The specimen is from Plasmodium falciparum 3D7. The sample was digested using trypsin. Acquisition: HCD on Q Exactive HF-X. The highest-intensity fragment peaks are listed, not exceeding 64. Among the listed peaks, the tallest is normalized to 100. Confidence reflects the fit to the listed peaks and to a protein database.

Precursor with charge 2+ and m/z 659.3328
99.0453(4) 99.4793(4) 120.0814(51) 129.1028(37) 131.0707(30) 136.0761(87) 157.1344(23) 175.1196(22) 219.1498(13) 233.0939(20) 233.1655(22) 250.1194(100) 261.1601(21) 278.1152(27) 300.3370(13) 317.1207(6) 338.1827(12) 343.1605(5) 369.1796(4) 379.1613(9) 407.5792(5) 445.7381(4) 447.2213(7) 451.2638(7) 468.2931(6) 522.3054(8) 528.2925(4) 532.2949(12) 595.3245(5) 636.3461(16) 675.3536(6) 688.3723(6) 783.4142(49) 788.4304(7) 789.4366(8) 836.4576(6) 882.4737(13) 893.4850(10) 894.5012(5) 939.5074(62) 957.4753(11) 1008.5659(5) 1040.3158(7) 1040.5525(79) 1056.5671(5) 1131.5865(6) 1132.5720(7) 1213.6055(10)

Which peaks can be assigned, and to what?
- Imm-F, 120.08
- Imm-Y, 136.08
- y1, 175.12
- a2, 250.12
- b2, 278.12
- y2, 338.18
- b3, 379.16
- y3, 451.26
- y4, 522.31
- y5, 636.35
- y6, 783.41
- y7, 882.47
- y8, 939.51
- y9, 1040.55

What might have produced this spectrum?
NYTGVFNALYR - secure

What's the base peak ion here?
The ion at m/z 250.1194 is a2, corresponding to the first 2 residues (NY), charge 1+, minus CO.